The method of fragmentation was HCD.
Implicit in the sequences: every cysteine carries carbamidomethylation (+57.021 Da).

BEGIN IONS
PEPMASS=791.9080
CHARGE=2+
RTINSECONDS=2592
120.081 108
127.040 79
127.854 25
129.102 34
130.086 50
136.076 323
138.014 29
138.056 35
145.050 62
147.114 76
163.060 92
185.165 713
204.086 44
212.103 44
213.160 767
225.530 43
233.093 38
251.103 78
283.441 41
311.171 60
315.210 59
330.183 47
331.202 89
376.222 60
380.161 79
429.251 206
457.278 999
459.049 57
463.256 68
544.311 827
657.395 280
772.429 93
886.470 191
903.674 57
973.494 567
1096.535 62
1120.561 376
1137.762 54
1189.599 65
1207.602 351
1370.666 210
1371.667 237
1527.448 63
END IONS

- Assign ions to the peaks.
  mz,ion
147.114,y1
457.278,y4
544.311,y5
657.395,y6
772.429,y7
886.470,y8
973.494,y9
1120.561,y10
1207.602,y11
1370.666,y12
213.160,b2
376.222,b3
463.256,b4
129.102,y1-H2O
130.086,y1-NH3
1189.599,y11-H2O
185.165,a2
212.103,int(PN)
233.093,int(YS-H2O)
251.103,int(YS)
311.171,int(PNV)
120.081,immonium F
136.076,immonium Y
1371.667,y12 M+1

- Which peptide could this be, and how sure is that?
  * IVYSFSNDISPNVK (confidence 99%)

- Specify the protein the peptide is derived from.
  Protocadherin alpha-4 (PCDHA4, Q9UN74), residues 277 to 290.

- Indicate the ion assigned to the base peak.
  The peak at m/z 457.278 belongs to y4, i.e. the last 4 residues (PNVK), charge 1+.

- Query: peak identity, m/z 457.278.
  The peak at m/z 457.278 is the ion y4, which here means the last 4 residues (PNVK), charge 1+.

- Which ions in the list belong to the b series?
  b2, b3 and b4.